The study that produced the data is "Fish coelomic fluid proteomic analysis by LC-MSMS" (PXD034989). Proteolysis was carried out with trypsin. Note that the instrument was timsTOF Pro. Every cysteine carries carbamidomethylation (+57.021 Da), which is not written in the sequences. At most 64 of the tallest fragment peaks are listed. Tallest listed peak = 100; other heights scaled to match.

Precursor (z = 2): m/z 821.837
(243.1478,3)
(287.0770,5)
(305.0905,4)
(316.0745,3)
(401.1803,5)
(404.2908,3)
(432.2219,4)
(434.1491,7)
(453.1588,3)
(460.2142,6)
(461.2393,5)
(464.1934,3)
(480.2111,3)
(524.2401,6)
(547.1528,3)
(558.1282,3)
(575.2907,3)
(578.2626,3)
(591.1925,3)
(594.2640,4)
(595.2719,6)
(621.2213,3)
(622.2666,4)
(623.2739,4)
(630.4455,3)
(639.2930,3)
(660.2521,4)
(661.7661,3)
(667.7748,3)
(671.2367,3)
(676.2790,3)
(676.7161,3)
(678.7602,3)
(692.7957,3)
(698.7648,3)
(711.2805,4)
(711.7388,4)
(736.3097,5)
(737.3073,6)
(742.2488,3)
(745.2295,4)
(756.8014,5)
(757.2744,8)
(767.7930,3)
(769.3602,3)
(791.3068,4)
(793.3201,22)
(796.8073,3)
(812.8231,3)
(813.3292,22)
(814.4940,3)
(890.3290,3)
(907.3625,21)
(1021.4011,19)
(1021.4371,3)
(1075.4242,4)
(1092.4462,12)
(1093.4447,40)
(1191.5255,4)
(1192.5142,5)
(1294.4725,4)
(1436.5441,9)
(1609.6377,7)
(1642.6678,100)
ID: FGSCVANNGDCGAGTR
Reliability: very high
Competing matches: n/a
Molecular formula: C63H99N23O25S2 | Calculated monoisotopic mass: 1641.6624 Da | Residues whose order the peaks leave open: F1-S3, D10-C11, G12-R16
Fragment matches: y(5) 461.24; y(8) +GDC 793.32; y(10) +NN 1021.40; y(11) +A 1092.45; y(12) +V 1191.53; y(13)²⁺ +C 676.28; b(6) 622.27; b(7) +N 736.31; b(9) +NG 907.36; y(11)-NH3 1075.42; y(13)-NH3²⁺ 667.77; y(14)-NH3²⁺ 711.28; b(4)-H2O 434.15; b(9)-NH3 890.33; parent-H2O²⁺ 812.82; parent-NH3²⁺ 813.33; parent 1642.67; internal GSC 305.09